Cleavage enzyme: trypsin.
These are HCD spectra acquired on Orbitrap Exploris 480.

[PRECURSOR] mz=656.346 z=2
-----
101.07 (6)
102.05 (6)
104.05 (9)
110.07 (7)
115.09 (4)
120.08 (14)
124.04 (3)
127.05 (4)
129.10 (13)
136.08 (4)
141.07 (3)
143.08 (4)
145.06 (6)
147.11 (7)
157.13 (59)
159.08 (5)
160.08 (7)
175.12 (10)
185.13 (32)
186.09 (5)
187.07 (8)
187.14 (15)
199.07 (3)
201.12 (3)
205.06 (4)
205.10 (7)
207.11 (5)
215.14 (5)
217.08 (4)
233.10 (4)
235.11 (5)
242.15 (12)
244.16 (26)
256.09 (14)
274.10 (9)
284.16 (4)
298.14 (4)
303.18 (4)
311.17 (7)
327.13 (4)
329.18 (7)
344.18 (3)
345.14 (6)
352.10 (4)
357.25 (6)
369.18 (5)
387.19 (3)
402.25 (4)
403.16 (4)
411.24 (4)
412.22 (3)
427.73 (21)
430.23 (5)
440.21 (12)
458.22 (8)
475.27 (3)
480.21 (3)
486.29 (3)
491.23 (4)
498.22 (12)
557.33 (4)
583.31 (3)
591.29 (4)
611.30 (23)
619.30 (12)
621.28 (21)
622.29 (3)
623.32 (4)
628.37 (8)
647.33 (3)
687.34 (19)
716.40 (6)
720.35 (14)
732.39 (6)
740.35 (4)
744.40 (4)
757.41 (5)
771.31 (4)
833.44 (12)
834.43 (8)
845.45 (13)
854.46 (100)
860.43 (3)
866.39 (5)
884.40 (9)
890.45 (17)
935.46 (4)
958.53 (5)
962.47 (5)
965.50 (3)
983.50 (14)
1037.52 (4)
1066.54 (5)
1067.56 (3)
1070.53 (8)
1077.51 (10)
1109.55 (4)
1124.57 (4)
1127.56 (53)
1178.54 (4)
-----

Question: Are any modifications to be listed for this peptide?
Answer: No modification to report.

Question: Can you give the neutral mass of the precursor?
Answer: Take the m/z, subtract 1.00728, multiply what remains by 2, and you get 1310.677 Da.

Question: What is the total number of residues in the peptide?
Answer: Peptide length = 13 residues.

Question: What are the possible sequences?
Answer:
- ALGSEPEAAEIPK (99%)

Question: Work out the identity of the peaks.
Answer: imm E (102.05) | int AA-28 (115.09) | int GS-18 (127.05) | y1-18 (129.10) | int AA (143.08) | int GS (145.06) | y1 (147.11) | a2 (157.13) | b2 (185.13) | int SE-18 (199.07) | int SE (217.08) | b3 (242.15) | y2 (244.16) | int GSE-18 (256.09) | int GSE (274.10) | int PEA (298.14) | b4-18 (311.17) | b4 (329.18) | y3 (357.25) | int PEAA (369.18) | y8^2+ (427.73) | a5 (430.23) | b5-18 (440.21) | b5 (458.22) | y4 (486.29) | int PEAAE (498.22) | y5 (557.33) | int PEAAEI (611.30) | y6 (628.37) | y7 (757.41) | y8 (854.46) | y9-18 (965.50) | y9 (983.50) | y10 (1070.53) | y11-18 (1109.55) | y11 (1127.56)
Likely also present: MTDETISEIDR, charge 2, m/z 655.30; its peaks: y1 (175.12) | b2 (233.10) | y5 (619.30) | y6 (732.39) | y7 (833.44) | y8 (962.47) | y9 (1077.51)